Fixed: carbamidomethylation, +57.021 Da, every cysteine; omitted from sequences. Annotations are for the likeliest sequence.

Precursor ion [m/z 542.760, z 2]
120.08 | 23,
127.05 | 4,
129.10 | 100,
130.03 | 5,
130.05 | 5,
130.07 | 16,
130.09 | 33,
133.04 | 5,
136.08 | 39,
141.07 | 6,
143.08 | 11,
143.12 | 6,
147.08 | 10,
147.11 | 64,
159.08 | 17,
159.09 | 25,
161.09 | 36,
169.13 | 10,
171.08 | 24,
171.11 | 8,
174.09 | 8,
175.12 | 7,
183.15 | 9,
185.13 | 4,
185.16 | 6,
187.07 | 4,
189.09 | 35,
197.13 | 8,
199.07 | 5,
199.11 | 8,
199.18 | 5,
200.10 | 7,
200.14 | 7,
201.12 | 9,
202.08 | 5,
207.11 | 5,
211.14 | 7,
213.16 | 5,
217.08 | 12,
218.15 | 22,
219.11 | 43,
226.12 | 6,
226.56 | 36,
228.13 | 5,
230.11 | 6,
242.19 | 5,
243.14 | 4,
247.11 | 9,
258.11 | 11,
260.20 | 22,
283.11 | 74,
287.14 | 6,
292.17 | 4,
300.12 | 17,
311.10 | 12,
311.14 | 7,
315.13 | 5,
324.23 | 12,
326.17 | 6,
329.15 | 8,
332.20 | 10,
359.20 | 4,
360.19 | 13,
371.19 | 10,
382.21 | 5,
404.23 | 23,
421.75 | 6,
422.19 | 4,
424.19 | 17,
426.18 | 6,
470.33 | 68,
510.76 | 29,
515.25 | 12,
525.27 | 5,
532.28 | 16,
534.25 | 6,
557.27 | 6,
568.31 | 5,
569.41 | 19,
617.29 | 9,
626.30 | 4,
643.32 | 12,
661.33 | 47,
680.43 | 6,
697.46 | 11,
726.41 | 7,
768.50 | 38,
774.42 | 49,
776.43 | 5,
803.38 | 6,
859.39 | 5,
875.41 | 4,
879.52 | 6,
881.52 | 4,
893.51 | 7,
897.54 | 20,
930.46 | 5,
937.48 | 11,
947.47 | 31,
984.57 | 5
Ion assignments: 147.11 (y1) | 218.15 (y2) | 404.23 (y3) | 532.28 (y4) | 661.33 (y5) | 774.42 (y6) | 937.48 (y7) | 311.10 (b2) | 424.19 (b3) | 129.10 (y1-H2O) | 130.09 (y1-NH3) | 200.14 (y2-H2O) | 201.12 (y2-NH3) | 643.32 (y5-H2O) | 247.11 (b2-CH4SO) | 360.19 (b3-CH4SO) | 617.29 (b5-CH4SO) | 803.38 (b6-CH4SO) | 283.11 (a2) | 510.76 (prec-CH4SO++) | 534.25 (prec-NH3++) | 371.19 (internal IEQ) | 557.27 (internal IEQW) | 136.08 (imm(Y)) | 159.09 (imm(W))
Peptide: M(ox)YIEQWAK, 99%
Modified residues: oxidation on M1
Calculated monoisotopic mass: 1083.5059 Da
Explained intensity: 44%
Cleavages seen: 7 of 7
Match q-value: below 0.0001
Protein's organism: Fervidobacterium pennivorans
Termini: one end was not made by the enzyme
Residues the ladder does not order: none

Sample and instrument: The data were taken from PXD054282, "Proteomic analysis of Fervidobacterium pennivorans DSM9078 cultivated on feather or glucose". Species sampled: Fervidobacterium pennivorans DSM 9078. Conditions of this sample: strain: DSM 9078; genome: CP003260. Proteolytic enzyme: trypsin. The peptides were measured on Orbitrap Exploris 480.